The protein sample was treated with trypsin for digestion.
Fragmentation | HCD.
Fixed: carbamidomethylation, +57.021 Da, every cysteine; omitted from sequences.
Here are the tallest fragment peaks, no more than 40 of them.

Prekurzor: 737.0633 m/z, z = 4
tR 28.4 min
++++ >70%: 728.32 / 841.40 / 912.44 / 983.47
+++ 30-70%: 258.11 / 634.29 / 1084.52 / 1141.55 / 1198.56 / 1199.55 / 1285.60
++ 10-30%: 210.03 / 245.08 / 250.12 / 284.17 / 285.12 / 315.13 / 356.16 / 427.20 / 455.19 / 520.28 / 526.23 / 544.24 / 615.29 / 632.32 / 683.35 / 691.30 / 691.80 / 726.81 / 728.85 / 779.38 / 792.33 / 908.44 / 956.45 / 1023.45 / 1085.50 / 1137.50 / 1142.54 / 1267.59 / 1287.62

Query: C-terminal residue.
K (lysine).

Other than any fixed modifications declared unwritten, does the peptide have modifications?
No modifications to list.

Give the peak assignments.
y2 = 284.17; b4 = 520.28; y5-NH3 = 615.29; y5 = 632.32; b5 = 683.35; y11^2 = 691.30; y11^2 iso1 = 691.80; y12^2 = 726.81; y6 = 779.38; y13^2 = 792.33; b7 = 841.40; y7 = 908.44; b8 = 956.45; y8 = 1023.45; b9 = 1085.50; y9 = 1137.50; b10 = 1199.55

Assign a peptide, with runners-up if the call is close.
KYDLYGTDENYMADENDEFSNFHK
Confidence: 0.99
Not ruled out: none